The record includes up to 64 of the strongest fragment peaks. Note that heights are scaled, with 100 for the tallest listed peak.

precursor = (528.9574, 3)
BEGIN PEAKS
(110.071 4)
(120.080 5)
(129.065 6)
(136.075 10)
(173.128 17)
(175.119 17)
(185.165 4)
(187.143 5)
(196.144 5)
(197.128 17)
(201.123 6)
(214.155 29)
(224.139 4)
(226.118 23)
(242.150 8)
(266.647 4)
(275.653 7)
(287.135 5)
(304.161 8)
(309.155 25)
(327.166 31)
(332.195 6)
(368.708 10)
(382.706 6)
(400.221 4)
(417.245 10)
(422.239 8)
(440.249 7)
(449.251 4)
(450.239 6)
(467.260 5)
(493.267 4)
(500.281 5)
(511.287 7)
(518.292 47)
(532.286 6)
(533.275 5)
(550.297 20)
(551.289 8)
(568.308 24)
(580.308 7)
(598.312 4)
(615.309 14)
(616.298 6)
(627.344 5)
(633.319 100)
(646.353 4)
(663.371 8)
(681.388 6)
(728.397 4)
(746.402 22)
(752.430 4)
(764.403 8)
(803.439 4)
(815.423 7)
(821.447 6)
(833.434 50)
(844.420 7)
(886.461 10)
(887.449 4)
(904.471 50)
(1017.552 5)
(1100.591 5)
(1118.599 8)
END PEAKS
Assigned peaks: 173.128 -> int. SI-CO; 175.119 -> y1; 201.123 -> int. SI; 214.155 -> a2; 224.139 -> b2-H2O; 226.118 -> int. PQ; 242.150 -> b2; 287.135 -> y2-NH3; 304.161 -> y2; 309.155 -> int. PQT-H2O; 327.166 -> int. PQT; 400.221 -> y3-NH3; 417.245 -> y3; 440.249 -> int. IPQT; 449.251 -> b4-H2O; 467.260 -> b4; 500.281 -> y4-H2O; 511.287 -> int. PQTLA; 518.292 -> y4; 550.297 -> b5-H2O; 568.308 -> b5; 615.309 -> y5-H2O; 616.298 -> y5-NH3; 633.319 -> y5; 681.388 -> b6; 728.397 -> y6-H2O; 746.402 -> y6; 752.430 -> b7; 815.423 -> y7-H2O; 821.447 -> b8-H2O; 833.434 -> y7; 886.461 -> y8-H2O; 887.449 -> y8-NH3; 904.471 -> y8; 1017.552 -> y9; 1100.591 -> y10-H2O; 1118.599 -> y10
Putative peptide: QIPQTLASIDTLER (99%)
Molecular formula: C68H117N19O24; Monoisotopic mass: 1583.8519 Da; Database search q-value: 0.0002; Order not shown by the fragments: Q1-I2, P3-Q4

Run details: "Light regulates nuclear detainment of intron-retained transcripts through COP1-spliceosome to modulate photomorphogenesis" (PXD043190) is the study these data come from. The origin of the sample is Arabidopsis thaliana. The sample: genotype: DCS3 overexpression (HA tag); treatment: immunoprecipitation bait DCS3 (HA tag). Enzyme: trypsin. The spectra come from Orbitrap Fusion, and fragmentation was by HCD.